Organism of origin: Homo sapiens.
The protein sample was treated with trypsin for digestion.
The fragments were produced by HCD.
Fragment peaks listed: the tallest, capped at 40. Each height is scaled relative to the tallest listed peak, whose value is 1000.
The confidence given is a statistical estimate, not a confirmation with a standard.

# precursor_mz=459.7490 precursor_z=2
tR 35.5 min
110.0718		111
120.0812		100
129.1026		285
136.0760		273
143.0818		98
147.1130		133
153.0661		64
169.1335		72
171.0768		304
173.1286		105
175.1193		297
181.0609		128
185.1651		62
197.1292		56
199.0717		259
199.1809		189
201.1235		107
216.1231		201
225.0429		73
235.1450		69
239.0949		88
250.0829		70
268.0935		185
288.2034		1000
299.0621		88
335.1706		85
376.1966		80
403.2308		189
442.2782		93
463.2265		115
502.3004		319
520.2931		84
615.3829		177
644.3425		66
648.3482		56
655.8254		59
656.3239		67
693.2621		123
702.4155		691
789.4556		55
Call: (ac)-SSSLVDIR
Match confidence: 99%
PTMs: acetylation on the N-terminus
Formula: C38H67N11O15
Monoisotopic mass: 917.4818 Da
Matched intensity: 48%
Bond coverage: 7 of 7
From protein: Alsin (ALS2, Q96Q42)
Taxon: Homo sapiens
Residues the ladder does not order: none
Identified fragments:
175.12: y1
288.20: y2
403.23: y3
502.30: y4
615.38: y5
702.42: y6
789.46: y7
199.07: b2-H2O
173.13: internal SL-CO
201.12: internal SL